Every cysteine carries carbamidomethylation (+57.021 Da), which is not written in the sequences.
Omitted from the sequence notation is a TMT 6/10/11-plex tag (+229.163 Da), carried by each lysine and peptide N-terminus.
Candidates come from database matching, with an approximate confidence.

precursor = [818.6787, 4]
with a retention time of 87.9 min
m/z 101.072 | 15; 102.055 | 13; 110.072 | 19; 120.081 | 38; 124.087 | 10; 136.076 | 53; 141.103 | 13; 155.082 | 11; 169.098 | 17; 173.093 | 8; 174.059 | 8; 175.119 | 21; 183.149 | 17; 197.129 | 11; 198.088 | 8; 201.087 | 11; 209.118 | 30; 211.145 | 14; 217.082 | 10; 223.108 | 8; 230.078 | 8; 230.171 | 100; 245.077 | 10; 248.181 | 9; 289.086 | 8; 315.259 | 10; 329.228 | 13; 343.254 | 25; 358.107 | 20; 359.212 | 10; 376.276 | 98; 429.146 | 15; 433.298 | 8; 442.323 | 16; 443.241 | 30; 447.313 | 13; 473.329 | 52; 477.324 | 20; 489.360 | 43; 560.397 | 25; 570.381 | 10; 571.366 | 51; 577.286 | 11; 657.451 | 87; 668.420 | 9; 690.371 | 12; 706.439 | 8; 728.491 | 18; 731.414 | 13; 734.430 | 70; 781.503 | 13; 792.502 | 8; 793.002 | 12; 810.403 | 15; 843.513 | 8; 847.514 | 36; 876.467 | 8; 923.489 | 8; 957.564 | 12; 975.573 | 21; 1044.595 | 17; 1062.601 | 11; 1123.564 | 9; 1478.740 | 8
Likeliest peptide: IVEYLQSYDEITAMTGDGVNDAPALK
Reliability: 99%
Modifications: only the fixed ones
Calculated monoisotopic mass: 3270.6736 Da
Mass error: +3.7 ppm
Bonds covered: 14 of 25
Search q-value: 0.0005
Source protein: Sarcoplasmic/endoplasmic reticulum calcium ATPase 1 (Atp2a1, Q8R429)
Location: 687-712
Ion assignments: tag ion at 230.171, y1 at 376.276, y4 at 657.451, b4 at 734.430, immonium Y at 136.076, b3 at 571.366, y2 at 489.360, b5 at 847.514, y3 at 560.397, b1 at 343.254, b6 at 975.573, y5 at 728.491, internal AP at 169.098, b7-H2O at 1044.595, b2 at 442.323, immonium Q at 101.072, y4++ at 329.228, internal AP-CO at 141.103, immonium E at 102.055, y7 at 957.564, internal TA-H2O at 155.082, b7 at 1062.601, a1 at 315.259, internal DE-CO at 217.082, internal DE at 245.077, internal ND at 230.078, a4 at 706.439, y6 at 843.513, internal TA at 173.093

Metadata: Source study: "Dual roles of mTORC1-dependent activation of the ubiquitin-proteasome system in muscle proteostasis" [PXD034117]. Sample species: Mus musculus. The sample: material: skeletal muscle. Protease: trypsin. Tandem mass spectra were obtained on Q Exactive HF.